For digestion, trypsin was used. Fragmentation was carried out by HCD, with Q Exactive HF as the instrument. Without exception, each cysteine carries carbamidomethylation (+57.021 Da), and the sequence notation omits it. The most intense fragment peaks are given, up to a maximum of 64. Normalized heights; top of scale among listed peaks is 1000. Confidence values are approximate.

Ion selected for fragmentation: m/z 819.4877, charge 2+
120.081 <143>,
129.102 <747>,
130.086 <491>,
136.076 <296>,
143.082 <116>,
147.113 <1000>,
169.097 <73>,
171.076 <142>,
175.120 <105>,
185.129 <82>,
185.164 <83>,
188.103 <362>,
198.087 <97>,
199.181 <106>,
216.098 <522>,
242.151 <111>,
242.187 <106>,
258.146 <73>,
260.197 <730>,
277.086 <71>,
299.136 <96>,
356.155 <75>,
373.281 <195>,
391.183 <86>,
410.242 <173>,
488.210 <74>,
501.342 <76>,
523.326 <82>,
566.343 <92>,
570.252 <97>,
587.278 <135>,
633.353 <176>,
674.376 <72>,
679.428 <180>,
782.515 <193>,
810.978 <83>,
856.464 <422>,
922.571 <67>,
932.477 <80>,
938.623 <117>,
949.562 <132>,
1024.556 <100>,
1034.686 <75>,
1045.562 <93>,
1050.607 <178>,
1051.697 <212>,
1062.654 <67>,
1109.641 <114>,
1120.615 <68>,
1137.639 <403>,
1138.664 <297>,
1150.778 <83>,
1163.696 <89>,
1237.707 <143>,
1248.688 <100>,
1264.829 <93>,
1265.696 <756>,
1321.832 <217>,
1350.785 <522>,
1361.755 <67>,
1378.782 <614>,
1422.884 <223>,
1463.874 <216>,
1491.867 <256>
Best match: NTTGNVLRPALQIIK, probability 0.99
Modified residues: none
Monoisotopic mass: 1636.9624 Da
Precursor error: -1.0 ppm
Intensity explained: 78%
Bonds covered: 11 of 14
Explained peaks: 147.113 is y1 | 1265.696 is b12 | 129.102 is y1-H2O | 260.197 is y2 | 1378.782 is b13 | 216.098 is b2 | 1350.785 is a13 | 130.086 is y1-NH3 | 856.464 is b8 | 1137.639 is b11 | 188.103 is a2 | 1491.867 is b14 | 1422.884 is y13 | 1321.832 is y12 | 1463.874 is a14 | 1051.697 is y9 | 373.281 is y3 | 782.515 is y7 | 633.353 is b12++ | 410.242 is int PALQ | 1237.707 is a12 | 587.278 is b6 | 938.623 is y8 | 1109.641 is a11 | 242.151 is int LQ | 242.187 is y2-H2O | 1024.556 is b10 | 198.087 is b2-H2O | 570.252 is b6-NH3 | 299.136 is b3-H2O | 1150.778 is y10 | 810.978 is precursor-NH3++ | 523.326 is int PALQI | 185.129 is int AL | 501.342 is y4 | 356.155 is b4-H2O | 488.210 is b5 | 169.097 is int PA | 1120.615 is b11-NH3 | 1361.755 is b13-NH3